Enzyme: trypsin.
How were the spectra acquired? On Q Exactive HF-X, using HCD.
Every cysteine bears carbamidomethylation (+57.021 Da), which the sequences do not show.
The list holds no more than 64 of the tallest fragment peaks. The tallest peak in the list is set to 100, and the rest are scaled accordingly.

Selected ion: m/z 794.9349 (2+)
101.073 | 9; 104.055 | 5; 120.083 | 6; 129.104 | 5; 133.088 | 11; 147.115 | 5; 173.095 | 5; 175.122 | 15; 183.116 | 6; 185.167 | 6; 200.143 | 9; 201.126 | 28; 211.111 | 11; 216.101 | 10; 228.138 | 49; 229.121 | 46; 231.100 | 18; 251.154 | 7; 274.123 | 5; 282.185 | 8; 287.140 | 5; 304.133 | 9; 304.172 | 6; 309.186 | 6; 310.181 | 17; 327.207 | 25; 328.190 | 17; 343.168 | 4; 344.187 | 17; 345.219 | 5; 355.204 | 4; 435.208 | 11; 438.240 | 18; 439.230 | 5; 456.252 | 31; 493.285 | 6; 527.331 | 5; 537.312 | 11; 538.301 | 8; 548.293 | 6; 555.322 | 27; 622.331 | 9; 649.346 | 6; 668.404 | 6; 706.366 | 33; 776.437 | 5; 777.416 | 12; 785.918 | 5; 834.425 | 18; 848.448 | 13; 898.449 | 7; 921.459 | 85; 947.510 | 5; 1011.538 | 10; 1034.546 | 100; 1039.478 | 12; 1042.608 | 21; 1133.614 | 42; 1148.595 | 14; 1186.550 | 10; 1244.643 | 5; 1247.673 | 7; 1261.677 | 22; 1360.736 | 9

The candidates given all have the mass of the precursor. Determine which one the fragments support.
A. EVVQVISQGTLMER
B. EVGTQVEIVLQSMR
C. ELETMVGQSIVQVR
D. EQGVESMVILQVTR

A, EVVQVISQGTLMER. The number of matched b and y ions is 16 for A, 3 for B, 2 for C and 1 for D.

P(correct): 0.99
Fragment annotation: 101.07 Q immonium | 104.06 M immonium | 175.12 y1 | 200.14 VQ-CO internal | 201.13 a2 | 211.11 b2-H2O | 216.10 SQ internal | 228.14 VQ internal | 229.12 b2 | 287.14 y2-NH3 | 310.18 b3-H2O | 327.21 VVQ internal | 328.19 b3 | 435.21 y3 | 438.24 b4-H2O | 439.23 b4-NH3 | 456.25 b4 | 537.31 b5-H2O | 548.29 y4 | 555.32 b5 | 622.33 y11-H2O++ | 649.35 y5 | 668.40 b6 | 706.37 y6 | 834.43 y7 | 921.46 y8 | 1034.55 y9 | 1133.61 y10 | 1244.64 y11-NH3 | 1261.68 y11 | 1360.74 y12